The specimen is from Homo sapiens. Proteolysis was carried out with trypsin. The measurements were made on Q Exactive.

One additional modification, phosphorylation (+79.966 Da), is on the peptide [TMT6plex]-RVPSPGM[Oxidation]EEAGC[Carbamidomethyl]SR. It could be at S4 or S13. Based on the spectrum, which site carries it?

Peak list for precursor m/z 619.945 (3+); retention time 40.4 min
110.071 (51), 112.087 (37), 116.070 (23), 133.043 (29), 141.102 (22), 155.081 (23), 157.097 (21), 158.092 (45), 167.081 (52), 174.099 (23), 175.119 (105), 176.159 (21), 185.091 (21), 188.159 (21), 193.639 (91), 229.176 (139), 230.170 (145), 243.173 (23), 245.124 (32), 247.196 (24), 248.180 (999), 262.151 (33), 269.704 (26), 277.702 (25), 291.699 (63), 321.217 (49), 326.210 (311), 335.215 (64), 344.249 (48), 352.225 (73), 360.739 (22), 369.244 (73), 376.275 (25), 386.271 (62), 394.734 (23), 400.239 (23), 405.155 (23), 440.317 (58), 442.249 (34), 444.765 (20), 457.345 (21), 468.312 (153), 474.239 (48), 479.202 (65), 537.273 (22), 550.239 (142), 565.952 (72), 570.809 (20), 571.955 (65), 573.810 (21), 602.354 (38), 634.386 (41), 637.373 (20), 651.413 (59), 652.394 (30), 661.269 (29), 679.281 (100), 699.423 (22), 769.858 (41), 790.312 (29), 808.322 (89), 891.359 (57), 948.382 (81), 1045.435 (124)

On the basis of y5 at 550.239, y6 at 679.281 and y7 at 808.322, the site that fits is S4, not S13. So it is S4: [TMT6plex]-RVPS[Phospho]PGM[Oxidation]EEAGC[Carbamidomethyl]SR.

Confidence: very high
Explained peaks:
112.087,imm R-NH3
133.043,imm C(cam)
158.092,y1-NH3
175.119,y1
193.639,b1²⁺
230.170,whole tag
243.173,b2²⁺
245.124,y2-NH3
262.151,y2
291.699,b3²⁺
326.210,b4-H3PO4²⁺
386.271,b1
405.155,y3-NH3
457.345,a2
468.312,b2-NH3
479.202,y4
550.239,y5
651.413,b4-H3PO4
661.269,y6-H2O
679.281,y6
790.312,y7-H2O
808.322,y7
891.359,y8-CH4SO
948.382,y9-CH4SO
1045.435,y10-CH4SO